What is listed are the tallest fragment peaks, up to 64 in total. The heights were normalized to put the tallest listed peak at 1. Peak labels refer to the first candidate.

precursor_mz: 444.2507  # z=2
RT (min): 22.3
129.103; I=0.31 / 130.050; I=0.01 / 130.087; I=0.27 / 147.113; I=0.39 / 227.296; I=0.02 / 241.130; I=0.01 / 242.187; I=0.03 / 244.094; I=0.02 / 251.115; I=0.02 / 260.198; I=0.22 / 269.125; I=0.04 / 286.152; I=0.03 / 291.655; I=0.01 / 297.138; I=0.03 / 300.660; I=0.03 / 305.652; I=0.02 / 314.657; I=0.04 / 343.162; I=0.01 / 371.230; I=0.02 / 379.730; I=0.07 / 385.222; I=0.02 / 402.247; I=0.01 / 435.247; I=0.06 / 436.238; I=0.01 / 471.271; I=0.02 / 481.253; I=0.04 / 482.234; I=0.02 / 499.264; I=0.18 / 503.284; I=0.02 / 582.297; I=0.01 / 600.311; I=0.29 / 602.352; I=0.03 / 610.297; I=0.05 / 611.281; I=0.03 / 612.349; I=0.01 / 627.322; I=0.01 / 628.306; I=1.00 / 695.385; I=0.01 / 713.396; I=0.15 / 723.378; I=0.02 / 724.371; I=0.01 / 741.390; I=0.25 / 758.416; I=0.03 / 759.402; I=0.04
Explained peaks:
147.11 y1+ +K
260.20 y2+ +L
503.28 y4+ +NE
602.35 y5+ +V
379.73 y6++ +R
286.15 b2+ +ER
385.22 b3+ +V
499.26 b4+ +N
628.31 b5+ +E
314.66 b5++
741.39 b6+ +L
129.10 y1-H2O+
130.09 y1-NH3+
242.19 y2-H2O+
371.23 y3-H2O+
269.13 b2-NH3+
481.25 b4-H2O+
482.23 b4-NH3+
241.13 b4-H2O++
610.30 b5-H2O+
611.28 b5-NH3+
305.65 b5-H2O++
723.38 b6-H2O+
724.37 b6-NH3+
471.27 a4+
600.31 a5+
713.40 a6+
435.25 precursor-H2O++
244.09 NE internal
343.16 VNE internal
Likeliest peptide: ERVNELK (very strong)
Elemental formula: C37H66N12O13; Calculated monoisotopic mass: 886.4872 Da; Intensity explained: 93%; Bonds covered: 6 of 6

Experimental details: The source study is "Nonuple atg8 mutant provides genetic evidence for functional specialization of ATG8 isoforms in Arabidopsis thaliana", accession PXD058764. Material from Arabidopsis thaliana was analysed. Sample conditions: strain: Col-0; material: seedlings, 7-day-old; extract: streptavidin pull-down of biotinylated proteins, on-bead trypsin digest. Peptides were produced with trypsin as the protease. Which instrument and fragmentation? Orbitrap Exploris 480 and HCD.